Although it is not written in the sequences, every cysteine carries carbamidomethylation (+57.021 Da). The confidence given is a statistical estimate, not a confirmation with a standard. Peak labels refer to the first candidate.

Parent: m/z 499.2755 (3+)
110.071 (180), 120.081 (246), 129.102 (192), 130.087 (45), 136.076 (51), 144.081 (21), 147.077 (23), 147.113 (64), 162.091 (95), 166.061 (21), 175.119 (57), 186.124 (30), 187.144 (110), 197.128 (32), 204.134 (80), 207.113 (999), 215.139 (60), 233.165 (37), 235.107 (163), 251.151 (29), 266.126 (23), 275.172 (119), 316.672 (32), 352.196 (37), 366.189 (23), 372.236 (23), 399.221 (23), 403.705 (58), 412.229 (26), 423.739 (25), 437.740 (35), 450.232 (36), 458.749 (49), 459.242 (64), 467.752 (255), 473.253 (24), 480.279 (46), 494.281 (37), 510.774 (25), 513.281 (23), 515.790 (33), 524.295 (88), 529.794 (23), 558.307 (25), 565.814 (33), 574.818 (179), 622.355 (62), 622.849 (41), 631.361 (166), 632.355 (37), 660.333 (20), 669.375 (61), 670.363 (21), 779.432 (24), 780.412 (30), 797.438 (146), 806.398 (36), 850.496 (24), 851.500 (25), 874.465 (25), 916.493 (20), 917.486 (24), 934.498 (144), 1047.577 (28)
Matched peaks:
  147.113 y1
  204.134 y2
  275.172 y3
  412.229 y4
  513.281 y5
  669.375 y6
  797.438 y7
  399.221 y7++
  934.498 y8
  467.752 y8++
  1047.577 y9
  524.295 y9++
  574.818 y10++
  631.361 y11++
  235.107 b2
  129.102 y1-H2O
  130.087 y1-NH3
  186.124 y2-H2O
  779.432 y7-H2O
  780.412 y7-NH3
  916.493 y8-H2O
  458.749 y8-H2O++
  459.242 y8-NH3++
  565.814 y10-H2O++
  622.355 y11-H2O++
  622.849 y11-NH3++
  207.113 a2
  187.144 internal-LT-CO
  197.128 internal-LT-H2O
  215.139 internal-LT
  251.151 internal-IH
  266.126 internal-HQ
  352.196 internal-TIH
  110.071 imm(H)
  120.081 imm(F)
Sequences that fit:
1. SFLTIHQRTHAGK [0.99]
Modified residues: none; Monoisotopic mass: 1494.8055 Da; Share of listed intensity explained: 80%; Backbone bonds with an ion: 11 of 12

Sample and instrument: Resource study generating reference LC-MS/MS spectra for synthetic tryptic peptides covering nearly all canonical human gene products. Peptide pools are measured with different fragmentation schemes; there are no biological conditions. The sample: run type: standard. Frag. method: HCD. Material: synthetic peptides.